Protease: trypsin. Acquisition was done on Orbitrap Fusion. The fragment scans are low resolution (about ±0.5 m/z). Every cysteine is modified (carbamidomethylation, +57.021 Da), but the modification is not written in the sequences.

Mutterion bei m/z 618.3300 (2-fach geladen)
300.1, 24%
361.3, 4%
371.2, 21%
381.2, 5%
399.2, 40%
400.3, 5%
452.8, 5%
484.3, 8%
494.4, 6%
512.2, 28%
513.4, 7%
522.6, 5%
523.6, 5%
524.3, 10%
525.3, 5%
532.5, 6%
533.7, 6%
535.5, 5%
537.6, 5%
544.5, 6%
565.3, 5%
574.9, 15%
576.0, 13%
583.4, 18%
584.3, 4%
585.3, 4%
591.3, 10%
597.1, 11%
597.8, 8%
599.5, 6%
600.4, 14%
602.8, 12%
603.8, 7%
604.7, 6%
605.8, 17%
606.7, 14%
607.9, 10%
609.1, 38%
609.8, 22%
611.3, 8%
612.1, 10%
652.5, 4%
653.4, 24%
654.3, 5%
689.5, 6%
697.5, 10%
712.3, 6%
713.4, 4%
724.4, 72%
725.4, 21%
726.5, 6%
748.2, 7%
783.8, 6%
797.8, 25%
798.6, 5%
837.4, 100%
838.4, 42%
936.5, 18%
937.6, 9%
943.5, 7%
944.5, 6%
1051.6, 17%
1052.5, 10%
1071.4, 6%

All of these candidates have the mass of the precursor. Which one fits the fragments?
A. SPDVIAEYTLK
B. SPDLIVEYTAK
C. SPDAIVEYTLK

Option A.

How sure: 99%
Annotated peaks: y3 = 361.3, y4 = 524.3, y5 = 653.4, y6 = 724.4, y7 = 837.4, y8 = 936.5, y9 = 1051.6, y10^2 = 574.9, b3 = 300.1, b4 = 399.2, b5 = 512.2, b6 = 583.4, b7 = 712.3, b4-H2O = 381.2, b5-H2O = 494.4, b6-H2O = 565.3, a4 = 371.2, a5 = 484.3, prec-H2O^2 = 609.1, b4+i = 400.3, b5+i = 513.4, b6+i = 584.3, y5+i = 654.3, y6+i = 725.4, y7+i = 838.4, y8+i = 937.6, y9+i = 1052.5